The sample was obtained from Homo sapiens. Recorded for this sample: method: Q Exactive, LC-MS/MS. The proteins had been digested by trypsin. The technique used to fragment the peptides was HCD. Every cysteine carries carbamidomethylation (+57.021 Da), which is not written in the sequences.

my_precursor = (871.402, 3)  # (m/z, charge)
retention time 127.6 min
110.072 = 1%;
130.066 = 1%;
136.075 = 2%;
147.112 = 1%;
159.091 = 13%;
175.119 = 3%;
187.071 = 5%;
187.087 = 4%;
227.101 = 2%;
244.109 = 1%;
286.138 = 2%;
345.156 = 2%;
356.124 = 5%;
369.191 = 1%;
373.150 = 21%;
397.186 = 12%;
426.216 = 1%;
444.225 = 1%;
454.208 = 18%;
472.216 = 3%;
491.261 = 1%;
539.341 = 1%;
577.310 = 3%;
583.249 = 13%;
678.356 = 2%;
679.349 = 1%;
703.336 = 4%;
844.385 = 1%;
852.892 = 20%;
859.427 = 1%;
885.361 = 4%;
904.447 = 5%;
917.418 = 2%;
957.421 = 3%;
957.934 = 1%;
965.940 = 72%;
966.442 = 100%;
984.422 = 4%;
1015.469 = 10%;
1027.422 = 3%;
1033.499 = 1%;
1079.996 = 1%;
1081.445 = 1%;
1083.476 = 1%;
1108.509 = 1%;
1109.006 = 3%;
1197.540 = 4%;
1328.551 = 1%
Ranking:
1. (pyro)-QVWGEVPEPSDRSEEPETPAAYR: firm
Calculated monoisotopic mass: 2611.1827 Da
Share of listed intensity explained: 89%
Cleavages seen: 12 of 22
Residues whose order the peaks leave open: Q1-W3, P9-D11, R12-E14, P16-E17, P19-Y22
Explained peaks: imm(Y) = 136.075; imm(W) = 159.091; y1 = 175.119; internal GE = 187.071; internal PE = 227.101; internal WG = 244.109; internal GEV = 286.138; a3 = 369.191; internal WGE = 373.150; b3 = 397.186; a4 = 426.216; b4 = 454.208; internal VWGE = 472.216; y5 = 577.310; b5 = 583.249; y6 = 678.356; y12 2+ = 703.336; y15-NH3 2+ = 844.385; y15 2+ = 852.892; y8 = 904.447; y16 2+ = 917.418; y17-NH3 2+ = 957.421; y17 2+ = 965.940; y17 2+ M+1 = 966.442; y18 2+ = 1015.469; y9 = 1033.499; y19 2+ = 1079.996; y20 2+ = 1108.509; y20 2+ M+1 = 1109.006